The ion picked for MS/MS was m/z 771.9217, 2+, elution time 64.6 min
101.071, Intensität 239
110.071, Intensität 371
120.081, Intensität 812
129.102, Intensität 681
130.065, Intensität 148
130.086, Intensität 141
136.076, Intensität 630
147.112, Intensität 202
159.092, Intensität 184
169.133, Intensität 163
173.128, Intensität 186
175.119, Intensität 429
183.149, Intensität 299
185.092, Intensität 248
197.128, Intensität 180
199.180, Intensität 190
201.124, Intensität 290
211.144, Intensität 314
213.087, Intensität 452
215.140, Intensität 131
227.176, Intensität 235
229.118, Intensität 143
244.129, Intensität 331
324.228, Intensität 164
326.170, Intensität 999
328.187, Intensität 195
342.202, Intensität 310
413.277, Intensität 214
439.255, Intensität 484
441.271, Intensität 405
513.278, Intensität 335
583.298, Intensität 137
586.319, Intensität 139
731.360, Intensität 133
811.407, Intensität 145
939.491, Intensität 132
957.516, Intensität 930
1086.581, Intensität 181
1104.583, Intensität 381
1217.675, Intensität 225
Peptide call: DPILFPSFIHTQK (confidence 0.99)
Formula: C74H111N17O19; Error: +3.0 ppm; Backbone bonds with an ion: 6 of 12; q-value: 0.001
What each peak is:
101.071: imm(Q)
110.071: imm(H)
120.081: imm(F)
129.102: y1-H2O
130.086: y1-NH3
147.112: y1
183.149: internal PI-CO
185.092: a2
199.180: internal IL-CO
211.144: internal PI
213.087: b2
227.176: internal IL
324.228: internal PIL
326.170: b3
439.255: b4
513.278: y4
586.319: b5
957.516: y8
1086.581: y9-H2O
1104.583: y9
1217.675: y10

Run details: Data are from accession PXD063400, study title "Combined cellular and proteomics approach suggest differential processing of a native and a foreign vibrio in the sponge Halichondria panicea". Recorded for this sample: organism: Halichondria panicea; material: dissociated sponge cells. Protease for the digest: trypsin. Instrument: Q Exactive Plus; fragmentation: HCD.